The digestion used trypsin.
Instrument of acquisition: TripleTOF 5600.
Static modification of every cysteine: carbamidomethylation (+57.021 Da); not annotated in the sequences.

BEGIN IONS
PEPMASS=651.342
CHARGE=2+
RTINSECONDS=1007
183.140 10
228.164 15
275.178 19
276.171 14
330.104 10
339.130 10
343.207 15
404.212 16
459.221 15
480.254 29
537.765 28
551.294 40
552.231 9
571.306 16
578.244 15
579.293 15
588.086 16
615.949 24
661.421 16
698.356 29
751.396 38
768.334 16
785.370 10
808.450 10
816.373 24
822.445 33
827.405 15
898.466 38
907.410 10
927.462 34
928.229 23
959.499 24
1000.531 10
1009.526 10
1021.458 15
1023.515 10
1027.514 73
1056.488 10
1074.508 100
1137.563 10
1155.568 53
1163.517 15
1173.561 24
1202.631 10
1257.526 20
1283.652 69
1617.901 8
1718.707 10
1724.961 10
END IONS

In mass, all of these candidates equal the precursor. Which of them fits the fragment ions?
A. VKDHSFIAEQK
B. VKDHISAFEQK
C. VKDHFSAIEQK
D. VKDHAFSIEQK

The peptide is VKDHAFSIEQK (D).

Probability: 0.99
Labelled peaks: 275.178 (y2), 404.212 (y3), 751.396 (y6), 822.445 (y7), 959.499 (y8), 1074.508 (y9), 537.765 (y9 2+), 1202.631 (y10), 228.164 (b2), 343.207 (b3), 480.254 (b4), 551.294 (b5), 698.356 (b6), 785.370 (b7), 898.466 (b8), 1027.514 (b9), 1155.568 (b10), 1056.488 (y9-H2O), 768.334 (b7-NH3), 1009.526 (b9-H2O), 1137.563 (b10-H2O)